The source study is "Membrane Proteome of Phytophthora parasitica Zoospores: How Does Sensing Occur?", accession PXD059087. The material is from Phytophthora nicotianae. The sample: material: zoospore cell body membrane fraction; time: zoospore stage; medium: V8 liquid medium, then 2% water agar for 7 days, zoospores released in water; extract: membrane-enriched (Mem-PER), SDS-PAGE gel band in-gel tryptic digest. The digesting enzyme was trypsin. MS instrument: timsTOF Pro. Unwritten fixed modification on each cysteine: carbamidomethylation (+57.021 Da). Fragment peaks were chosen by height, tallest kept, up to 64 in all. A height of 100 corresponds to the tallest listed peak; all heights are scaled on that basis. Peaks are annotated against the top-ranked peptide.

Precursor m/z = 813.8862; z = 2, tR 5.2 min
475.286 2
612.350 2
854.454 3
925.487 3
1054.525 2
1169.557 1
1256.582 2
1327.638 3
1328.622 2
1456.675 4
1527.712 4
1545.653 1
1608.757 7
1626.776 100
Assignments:
475.29 → y4
612.35 → y5 +H
854.45 → y7 +NQ
925.49 → y8 +A
1054.53 → y9 +E
1169.56 → y10 +D
1256.58 → y11 +S
1327.64 → y12 +A
1456.68 → y13 +E
1527.71 → y14 +A
1626.78 → parent
Potential peptides:
1. VAEASDEANQHTLNK (prob. 0.99)
PTMs: none | Elemental formula: C66H107N21O27 | Mass error: -4.1 ppm | Backbone bonds with an ion: 10 of 14 | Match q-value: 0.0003 | Neutral mass: 1625.758 Da